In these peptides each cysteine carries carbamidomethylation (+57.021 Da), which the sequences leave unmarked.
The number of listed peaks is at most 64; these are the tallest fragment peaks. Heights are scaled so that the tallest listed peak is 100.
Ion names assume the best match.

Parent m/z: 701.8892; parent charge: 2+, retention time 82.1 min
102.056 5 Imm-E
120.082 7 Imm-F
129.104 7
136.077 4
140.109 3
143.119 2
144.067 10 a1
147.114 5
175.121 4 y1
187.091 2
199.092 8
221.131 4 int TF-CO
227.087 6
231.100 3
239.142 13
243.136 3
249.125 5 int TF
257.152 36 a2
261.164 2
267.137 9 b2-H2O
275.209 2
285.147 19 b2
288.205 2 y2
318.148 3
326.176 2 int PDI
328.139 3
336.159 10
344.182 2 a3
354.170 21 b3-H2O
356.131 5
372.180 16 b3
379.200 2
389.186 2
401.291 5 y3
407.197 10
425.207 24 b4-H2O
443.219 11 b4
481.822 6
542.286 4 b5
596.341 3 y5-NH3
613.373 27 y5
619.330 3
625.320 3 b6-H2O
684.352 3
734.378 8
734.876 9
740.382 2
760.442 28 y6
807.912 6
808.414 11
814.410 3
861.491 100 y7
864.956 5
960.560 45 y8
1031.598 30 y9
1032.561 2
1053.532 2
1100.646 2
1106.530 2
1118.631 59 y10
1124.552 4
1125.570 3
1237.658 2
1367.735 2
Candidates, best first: {"(ac)-ELSAVTFPDIIR": "99%"}
PTMs: acetylation on the N-terminus
Chemical formula: C64H103N15O20
Bond coverage: 9 of 11
Protein: Signal transducer and activator of transcription 1-alpha/beta (STAT1, P42224)
Position in protein: 638-649
Precursor neutral mass: 1401.764 Da

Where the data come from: Sample source (organism): Homo sapiens. Protease: trypsin. MS/MS fragmentation: HCD.